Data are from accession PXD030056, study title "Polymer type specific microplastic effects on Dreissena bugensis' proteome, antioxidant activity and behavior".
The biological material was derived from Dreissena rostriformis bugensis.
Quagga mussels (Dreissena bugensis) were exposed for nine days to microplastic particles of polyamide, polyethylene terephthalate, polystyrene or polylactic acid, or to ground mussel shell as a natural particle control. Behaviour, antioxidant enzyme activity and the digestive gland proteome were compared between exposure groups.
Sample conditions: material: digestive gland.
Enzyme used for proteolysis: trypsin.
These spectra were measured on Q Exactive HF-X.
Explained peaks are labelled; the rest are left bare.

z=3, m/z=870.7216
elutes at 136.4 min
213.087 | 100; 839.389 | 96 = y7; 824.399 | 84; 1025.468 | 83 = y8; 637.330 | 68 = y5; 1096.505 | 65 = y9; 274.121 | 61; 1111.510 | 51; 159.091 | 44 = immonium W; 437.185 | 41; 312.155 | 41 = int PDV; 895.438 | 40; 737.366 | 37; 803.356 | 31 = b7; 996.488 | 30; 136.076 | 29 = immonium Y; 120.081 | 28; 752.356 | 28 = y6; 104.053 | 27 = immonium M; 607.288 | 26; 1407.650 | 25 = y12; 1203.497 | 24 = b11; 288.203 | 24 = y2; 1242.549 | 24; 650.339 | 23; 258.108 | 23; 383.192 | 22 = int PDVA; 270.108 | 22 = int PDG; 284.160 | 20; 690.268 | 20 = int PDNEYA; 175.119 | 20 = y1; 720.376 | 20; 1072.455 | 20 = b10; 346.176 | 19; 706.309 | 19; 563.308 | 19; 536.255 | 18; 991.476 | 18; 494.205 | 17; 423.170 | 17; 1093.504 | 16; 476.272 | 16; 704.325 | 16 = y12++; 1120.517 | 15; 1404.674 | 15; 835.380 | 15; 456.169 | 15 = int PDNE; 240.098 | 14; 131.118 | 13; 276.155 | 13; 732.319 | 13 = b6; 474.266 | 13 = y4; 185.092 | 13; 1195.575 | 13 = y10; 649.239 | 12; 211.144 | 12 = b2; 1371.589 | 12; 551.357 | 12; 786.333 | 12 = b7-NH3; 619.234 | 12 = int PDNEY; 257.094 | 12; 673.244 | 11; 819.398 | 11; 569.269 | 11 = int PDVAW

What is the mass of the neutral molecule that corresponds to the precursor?
Mass (neutral) 2609.143 Da, computed as (m/z − 1.00728) × 3.

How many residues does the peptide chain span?
Number of residues: 23.

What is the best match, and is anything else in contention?
LPDNEYAPDGMPDVAWSDYGELR
Reliability: high, 99%
Runners-up: nothing close

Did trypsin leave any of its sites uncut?
There are none.